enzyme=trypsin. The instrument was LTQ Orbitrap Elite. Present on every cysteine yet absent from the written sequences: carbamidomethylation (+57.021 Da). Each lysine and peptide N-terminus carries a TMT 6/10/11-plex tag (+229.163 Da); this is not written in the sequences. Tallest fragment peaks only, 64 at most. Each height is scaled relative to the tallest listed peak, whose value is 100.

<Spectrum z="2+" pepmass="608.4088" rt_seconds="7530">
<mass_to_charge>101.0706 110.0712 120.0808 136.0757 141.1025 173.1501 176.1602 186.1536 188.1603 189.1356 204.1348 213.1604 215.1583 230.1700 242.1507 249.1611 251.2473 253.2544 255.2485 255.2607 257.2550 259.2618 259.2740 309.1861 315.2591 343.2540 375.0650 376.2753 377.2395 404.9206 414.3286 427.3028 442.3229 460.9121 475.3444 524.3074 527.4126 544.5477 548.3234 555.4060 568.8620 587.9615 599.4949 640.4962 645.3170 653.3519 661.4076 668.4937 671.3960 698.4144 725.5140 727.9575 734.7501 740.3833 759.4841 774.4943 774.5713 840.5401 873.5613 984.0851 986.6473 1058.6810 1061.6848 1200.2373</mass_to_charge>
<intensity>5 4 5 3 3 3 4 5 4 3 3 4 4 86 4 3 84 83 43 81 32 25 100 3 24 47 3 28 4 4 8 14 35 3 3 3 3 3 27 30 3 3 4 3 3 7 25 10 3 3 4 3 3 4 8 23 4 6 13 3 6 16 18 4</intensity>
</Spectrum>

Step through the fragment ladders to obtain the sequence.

Precursor at m/z 608.4088 and 2+, hence neutral mass 1214.803 Da.

Beginning at water plus a proton (19.018), read the y ions from the C-terminus:
y1 376.2753: +357.2575 = K(+229.16)
y3 548.3234: +172.0481 = a mass that would fit D + G
y4 661.4076: +113.0842 = L/I
y5 774.4943: +113.0867 = L/I
y6 873.5613: +99.0670 = V
Intact peptide (MH+) less the final y ion: 342.25 = L/I with the terminal +229.16

b series, read from the N-terminus, beginning at a proton (1.007):
b1 343.2540: +342.2467 = L/I with the terminal +229.16
b2 442.3229: +99.0689 = V
b3 555.4060: +113.0831 = L/I
b4 668.4937: +113.0877 = L/I
b5 725.5140: +57.0203 = G
b6 840.5401: +115.0261 = D
From the final b ion to the full peptide (MH+, water subtracted): 357.26 = K(+229.16)

LVLIGDK is the matched peptide, and its calculated mass is 1214.800 Da. Telling L from I takes more than these masses.

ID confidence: secure, 98%
Peak identities: 376.2753 = y1 +K; 548.3234 = y3 +GD; 661.4076 = y4 +I; 774.4943 = y5 +L; 873.5613 = y6 +V; 343.2540 = b1 +L; 442.3229 = b2 +V; 555.4060 = b3 +L; 668.4937 = b4 +I; 725.5140 = b5 +G; 840.5401 = b6 +D; 315.2591 = a1; 414.3286 = a2; 527.4126 = a3; 640.4962 = a4; 230.1700 = intact tag